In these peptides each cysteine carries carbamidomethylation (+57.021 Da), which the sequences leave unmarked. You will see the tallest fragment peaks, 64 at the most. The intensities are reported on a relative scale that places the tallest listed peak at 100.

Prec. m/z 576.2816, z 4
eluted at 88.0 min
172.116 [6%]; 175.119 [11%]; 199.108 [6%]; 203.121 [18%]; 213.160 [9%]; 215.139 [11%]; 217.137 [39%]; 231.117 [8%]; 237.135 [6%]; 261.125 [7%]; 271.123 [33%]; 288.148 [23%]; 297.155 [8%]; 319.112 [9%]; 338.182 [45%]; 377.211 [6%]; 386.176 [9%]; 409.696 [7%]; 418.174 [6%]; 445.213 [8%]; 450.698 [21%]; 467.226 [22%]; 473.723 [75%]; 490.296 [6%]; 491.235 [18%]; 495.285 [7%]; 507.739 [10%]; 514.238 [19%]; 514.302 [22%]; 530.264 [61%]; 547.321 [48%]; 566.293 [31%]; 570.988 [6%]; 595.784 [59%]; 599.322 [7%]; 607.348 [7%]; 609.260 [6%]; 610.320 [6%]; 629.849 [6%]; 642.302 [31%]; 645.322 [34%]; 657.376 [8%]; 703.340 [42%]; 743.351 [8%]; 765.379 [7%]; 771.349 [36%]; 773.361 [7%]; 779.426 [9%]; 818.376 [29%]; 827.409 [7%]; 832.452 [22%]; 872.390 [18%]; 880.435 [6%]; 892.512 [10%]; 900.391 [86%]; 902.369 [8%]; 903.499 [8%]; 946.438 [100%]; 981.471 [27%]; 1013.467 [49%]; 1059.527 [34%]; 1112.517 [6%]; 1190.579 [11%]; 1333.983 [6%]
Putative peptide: MRPEQEELVMLGADHVEYR
Assignment confidence: very high
Other candidates: none found
Modified residues: none
Formula: C98H156N28O32S2
Calculated mass: 2301.0882 Da
Explained intensity: 68%
Bond coverage: 15 of 18
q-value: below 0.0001
Source protein: Protein-tyrosine sulfotransferase 2 (Tpst2, O88856)
Residues: 44-62
Taxon: Mus musculus
Identified fragments:
172.116 [6%] "?"; 175.119 [11%] "y1"; 199.108 [6%] "?"; 203.121 [18%] "internal VM-CO"; 213.160 [9%] "internal LV"; 215.139 [11%] "?"; 217.137 [39%] "?"; 231.117 [8%] "internal VM"; 237.135 [6%] "internal HV"; 261.125 [7%] "?"; 271.123 [33%] "b2-NH3"; 288.148 [23%] "b2"; 297.155 [8%] "?"; 319.112 [9%] "?"; 338.182 [45%] "y2"; 377.211 [6%] "?"; 386.176 [9%] "b6^2+"; 409.696 [7%] "y6^2+"; 418.174 [6%] "?"; 445.213 [8%] "y7^2+"; 450.698 [21%] "b7^2+"; 467.226 [22%] "y3"; 473.723 [75%] "y8^2+"; 490.296 [6%] "?"; 491.235 [18%] "?"; 495.285 [7%] "?"; 507.739 [10%] "?"; 514.238 [19%] "b4"; 514.302 [22%] "?"; 530.264 [61%] "y9^2+"; 547.321 [48%] "?"; 566.293 [31%] "y4"; 570.988 [6%] "?"; 595.784 [59%] "y10^2+"; 599.322 [7%] "?"; 607.348 [7%] "?"; 609.260 [6%] "?"; 610.320 [6%] "?"; 629.849 [6%] "?"; 642.302 [31%] "b5"; 645.322 [34%] "y11^2+"; 657.376 [8%] "?"; 703.340 [42%] "?"; 743.351 [8%] "a6"; 765.379 [7%] "?"; 771.349 [36%] "b6"; 773.361 [7%] "?"; 779.426 [9%] "?"; 818.376 [29%] "y6"; 827.409 [7%] "?"; 832.452 [22%] "?"; 872.390 [18%] "y7-NH3"; 880.435 [6%] "?"; 892.512 [10%] "?"; 900.391 [86%] "b7"; 902.369 [8%] "?"; 903.499 [8%] "?"; 946.438 [100%] "y8"; 981.471 [27%] "?"; 1013.467 [49%] "b8"; 1059.527 [34%] "y9"; 1112.517 [6%] "?"; 1190.579 [11%] "y10"; 1333.983 [6%] "?"

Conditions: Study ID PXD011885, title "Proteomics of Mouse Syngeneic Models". The sample comes from Mus musculus. Sample conditions: strain: LLCsr; tumor type: lung cancer; extract: membrane-enriched fraction. Digest: trypsin. Spectra were recorded on Q Exactive using HCD fragmentation.